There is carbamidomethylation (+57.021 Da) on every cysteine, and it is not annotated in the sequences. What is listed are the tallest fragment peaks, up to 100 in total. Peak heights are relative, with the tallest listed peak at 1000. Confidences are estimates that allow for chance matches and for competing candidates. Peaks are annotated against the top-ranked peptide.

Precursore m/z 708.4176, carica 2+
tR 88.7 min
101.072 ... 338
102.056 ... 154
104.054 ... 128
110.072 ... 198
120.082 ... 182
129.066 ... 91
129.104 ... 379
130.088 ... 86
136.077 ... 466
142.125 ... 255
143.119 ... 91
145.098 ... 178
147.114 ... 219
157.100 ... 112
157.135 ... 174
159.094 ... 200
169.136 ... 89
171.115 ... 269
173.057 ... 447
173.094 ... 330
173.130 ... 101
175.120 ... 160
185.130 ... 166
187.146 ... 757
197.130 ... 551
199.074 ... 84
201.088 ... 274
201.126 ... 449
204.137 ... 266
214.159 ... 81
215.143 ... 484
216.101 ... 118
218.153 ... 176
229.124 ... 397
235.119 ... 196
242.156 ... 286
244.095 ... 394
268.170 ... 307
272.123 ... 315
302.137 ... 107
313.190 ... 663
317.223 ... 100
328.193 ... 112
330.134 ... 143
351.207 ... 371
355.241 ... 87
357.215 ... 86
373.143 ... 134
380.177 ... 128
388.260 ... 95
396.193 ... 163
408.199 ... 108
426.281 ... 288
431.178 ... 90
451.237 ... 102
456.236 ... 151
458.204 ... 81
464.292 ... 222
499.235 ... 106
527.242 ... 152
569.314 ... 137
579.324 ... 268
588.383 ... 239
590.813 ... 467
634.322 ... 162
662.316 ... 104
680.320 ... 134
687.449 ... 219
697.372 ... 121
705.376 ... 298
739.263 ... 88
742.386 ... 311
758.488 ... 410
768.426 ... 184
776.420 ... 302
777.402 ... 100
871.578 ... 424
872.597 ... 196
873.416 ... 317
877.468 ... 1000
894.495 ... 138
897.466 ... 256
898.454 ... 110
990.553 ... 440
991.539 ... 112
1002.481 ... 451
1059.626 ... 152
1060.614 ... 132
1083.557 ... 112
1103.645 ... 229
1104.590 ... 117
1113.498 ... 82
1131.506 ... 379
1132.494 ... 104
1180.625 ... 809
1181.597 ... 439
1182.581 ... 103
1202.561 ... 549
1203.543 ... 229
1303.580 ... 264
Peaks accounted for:
m/z 101.072: immonium Q
m/z 157.135: a2
m/z 175.120: y1
m/z 185.130: b2
m/z 313.190: b3
m/z 426.281: b4
m/z 705.376: y6
m/z 776.420: y7
m/z 877.468: y8
m/z 990.553: y9
m/z 1103.645: y10
Top candidate: AIQLITAASLVCR
Confidence: probable, 90%
Other possibilities: nothing close
Modified residues: only the fixed ones; Elemental formula: C61H110N18O18S; Calculated mass: 1414.7966 Da; Precursor error: +17.0 ppm; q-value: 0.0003; Neutral mass: 1414.821 Da; Termini: one end was not made by the enzyme; Residues whose order the peaks leave open: A1-I2, A8-C12

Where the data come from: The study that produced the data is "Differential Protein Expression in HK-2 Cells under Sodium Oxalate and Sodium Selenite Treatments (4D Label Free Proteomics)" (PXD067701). Sample organism: Homo sapiens. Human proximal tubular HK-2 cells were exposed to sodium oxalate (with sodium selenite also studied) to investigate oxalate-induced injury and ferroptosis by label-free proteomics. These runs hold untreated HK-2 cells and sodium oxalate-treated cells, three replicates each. Conditions of this sample: strain: HK-2; material: cells. The digestion used trypsin. Instrument = Q Exactive; fragmentation = HCD.